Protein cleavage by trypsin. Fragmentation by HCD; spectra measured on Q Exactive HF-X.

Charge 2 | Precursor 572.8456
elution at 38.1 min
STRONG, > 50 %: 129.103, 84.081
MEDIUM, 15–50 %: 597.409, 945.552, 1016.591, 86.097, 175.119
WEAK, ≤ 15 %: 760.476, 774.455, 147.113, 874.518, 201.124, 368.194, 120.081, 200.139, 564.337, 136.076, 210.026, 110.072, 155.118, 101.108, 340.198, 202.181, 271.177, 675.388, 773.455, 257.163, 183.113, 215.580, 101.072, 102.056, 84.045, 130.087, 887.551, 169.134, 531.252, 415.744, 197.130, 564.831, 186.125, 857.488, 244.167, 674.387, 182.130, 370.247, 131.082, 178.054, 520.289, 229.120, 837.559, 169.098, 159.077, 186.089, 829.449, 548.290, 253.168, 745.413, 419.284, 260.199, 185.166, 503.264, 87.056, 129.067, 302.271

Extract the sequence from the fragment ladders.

For precursor m/z 572.8456 and charge 2+: neutral mass 1143.677 Da.

Reading from the C-terminal end, the y series starts at water plus a proton (19.018):
y1 175.119: +156.101 = R
y ion 597.409: +422.290 = a stretch of undetermined residues
y ion 760.476: +163.067 = Y
y ion 874.518: +114.042 = N
y ion 945.552: +71.034 = A
y ion 1016.591: +71.039 = A
From the last y ion to the whole peptide (MH+): 128.09 = K

Stepping through the b ions from the N-terminus, beginning from a proton (1.007):
b2 200.139: +199.132 = a gap that fits A + K (order open)
b3 271.177: +71.038 = A
b ion 857.488: +586.311 = a stretch of undetermined residues
From the final b ion to the whole peptide (MH+ minus water): 269.19 = a gap that fits L/I + R (order open)

Joining the ladders at b 857.488 and y 597.409: 309.21 = a stretch of undetermined residues
Joining the ladders at b 857.488 and y 175.119: 113.08 = L/I

Together the steps give KAANY(309.21 Da)LR, with each open stretch written as its mass. Each L may be isoleucine.

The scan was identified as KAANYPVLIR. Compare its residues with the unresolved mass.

Gap 309.21 -> PVL (309.205)
Total: 1143.676 Da calculated, 1143.677 Da from the precursor.

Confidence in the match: 99%
Assignments:
84.08 imm K-NH3
86.10 imm L/I
87.06 imm N
101.11 a1
136.08 imm Y
175.12 y1
182.13 b2-H2O
183.11 b2-NH3
200.14 b2
253.17 b3-H2O
271.18 b3
368.19 b4-NH3
531.25 b5-NH3
564.34 p-NH3++
597.41 y5
760.48 y6
857.49 b8
874.52 y7
945.55 y8
1016.59 y9
Probable co-eluting peptide: AGKIVVELTGR (2+, m/z 571.85): b2 129.07, b3 257.16, b4 370.25, y6 674.39, y7 773.46